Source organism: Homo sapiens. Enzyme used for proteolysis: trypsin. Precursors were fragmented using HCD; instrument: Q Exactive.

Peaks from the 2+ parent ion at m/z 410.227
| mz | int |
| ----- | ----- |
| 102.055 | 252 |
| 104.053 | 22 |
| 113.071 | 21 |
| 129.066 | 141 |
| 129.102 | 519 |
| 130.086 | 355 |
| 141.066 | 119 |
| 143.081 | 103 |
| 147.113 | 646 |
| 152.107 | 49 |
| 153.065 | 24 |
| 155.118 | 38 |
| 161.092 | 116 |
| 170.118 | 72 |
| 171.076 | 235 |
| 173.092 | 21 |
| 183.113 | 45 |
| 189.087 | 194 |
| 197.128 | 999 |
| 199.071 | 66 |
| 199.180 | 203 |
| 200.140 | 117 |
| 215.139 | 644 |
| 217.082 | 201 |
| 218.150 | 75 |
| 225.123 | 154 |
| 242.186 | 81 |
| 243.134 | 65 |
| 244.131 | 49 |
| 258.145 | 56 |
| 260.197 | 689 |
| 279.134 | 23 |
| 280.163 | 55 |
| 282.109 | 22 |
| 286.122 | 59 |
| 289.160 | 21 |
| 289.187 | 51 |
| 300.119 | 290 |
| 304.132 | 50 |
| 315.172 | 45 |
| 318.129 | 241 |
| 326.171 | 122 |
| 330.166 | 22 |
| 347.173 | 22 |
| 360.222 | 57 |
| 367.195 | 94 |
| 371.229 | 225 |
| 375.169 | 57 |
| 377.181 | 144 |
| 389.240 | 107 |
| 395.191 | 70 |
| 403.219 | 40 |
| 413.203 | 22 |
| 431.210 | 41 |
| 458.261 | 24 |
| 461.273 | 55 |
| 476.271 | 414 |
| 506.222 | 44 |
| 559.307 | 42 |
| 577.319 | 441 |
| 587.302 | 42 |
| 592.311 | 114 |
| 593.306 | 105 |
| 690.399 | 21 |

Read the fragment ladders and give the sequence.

The precursor sits at m/z 410.227 with charge 2+, so the neutral mass is 818.439 Da.

y ladder (C-terminus first), start = water + proton (19.018):
y1 147.113: +128.095 = K
y2 260.197: +113.084 = L/I
y3 389.240: +129.043 = E
y4 476.271: +87.031 = S
y5 577.319: +101.048 = T
y6 690.399: +113.080 = L/I
Gap between the last y ion and the whole peptide (MH+): 129.05 = E

b fragments, read from the N-terminus, starting with one proton (1.007):
b2 243.134: +242.127 = a gap, perhaps E + L/I, or K + N
b4 431.210: +188.076 = a gap, perhaps G + M, or S + T
End of the b ladder to MH+ - H2O: 370.23 = a gap, not read here

The assignment is ELTSELK, and calculation gives its mass as 818.439 Da. These steps cannot tell L from I.

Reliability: 99%
Explained peaks: a1+ (102.055); y1-H2O+ (129.102); y1-NH3+ (130.086); y1+ (147.113); TS-CO internal (161.092); TS-H2O internal (171.076); TS internal (189.087); SE-H2O internal (199.071); a2+ (215.139); SE internal (217.082); b2-H2O+ (225.123); y2-H2O+ (242.186); b2+ (243.134); y2+ (260.197); y5++ (289.160); TSE-H2O internal (300.119); TSE internal (318.129); b3-H2O+ (326.171); SEL internal (330.166); y3-H2O+ (371.229); y3+ (389.240); a4+ (403.219); b4-H2O+ (413.203); b4+ (431.210); y4-H2O+ (458.261); y4+ (476.271); y5-H2O+ (559.307); y5+ (577.319); y6+ (690.399)